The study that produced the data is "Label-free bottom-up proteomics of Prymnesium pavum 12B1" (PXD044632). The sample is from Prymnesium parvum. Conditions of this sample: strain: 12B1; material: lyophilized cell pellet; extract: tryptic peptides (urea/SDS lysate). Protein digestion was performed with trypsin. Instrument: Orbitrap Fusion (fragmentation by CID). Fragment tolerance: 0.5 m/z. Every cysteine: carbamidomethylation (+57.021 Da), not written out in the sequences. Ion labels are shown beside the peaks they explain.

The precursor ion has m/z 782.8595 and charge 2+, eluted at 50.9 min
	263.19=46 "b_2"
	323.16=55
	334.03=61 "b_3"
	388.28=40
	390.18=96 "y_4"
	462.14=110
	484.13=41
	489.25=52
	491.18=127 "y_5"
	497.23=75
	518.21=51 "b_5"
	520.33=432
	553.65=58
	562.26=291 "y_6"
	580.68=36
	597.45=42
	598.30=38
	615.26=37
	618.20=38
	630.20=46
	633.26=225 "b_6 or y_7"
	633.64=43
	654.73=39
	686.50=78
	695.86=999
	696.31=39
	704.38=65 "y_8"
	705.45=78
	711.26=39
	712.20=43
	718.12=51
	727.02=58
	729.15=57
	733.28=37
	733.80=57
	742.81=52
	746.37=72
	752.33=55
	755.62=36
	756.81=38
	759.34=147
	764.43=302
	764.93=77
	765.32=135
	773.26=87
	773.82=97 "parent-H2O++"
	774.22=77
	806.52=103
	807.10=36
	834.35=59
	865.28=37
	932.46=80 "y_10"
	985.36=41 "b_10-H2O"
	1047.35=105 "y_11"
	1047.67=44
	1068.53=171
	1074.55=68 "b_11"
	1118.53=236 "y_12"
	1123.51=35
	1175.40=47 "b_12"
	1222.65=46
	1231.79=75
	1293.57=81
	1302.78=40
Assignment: MMALADNNAAATGSAR (99%)
Modified residues: none | Monoisotopic mass: 1563.7134 Da | Mass error: -5.7 ppm | Matched intensity: 27% | Backbone bonds with an ion: 9 of 15 | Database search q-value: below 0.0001 | Source protein: LMBR1 domain-containing protein 2 homolog (AB1Y20_001508, A0AB34KBW1) | Order taken from the database: G13-R16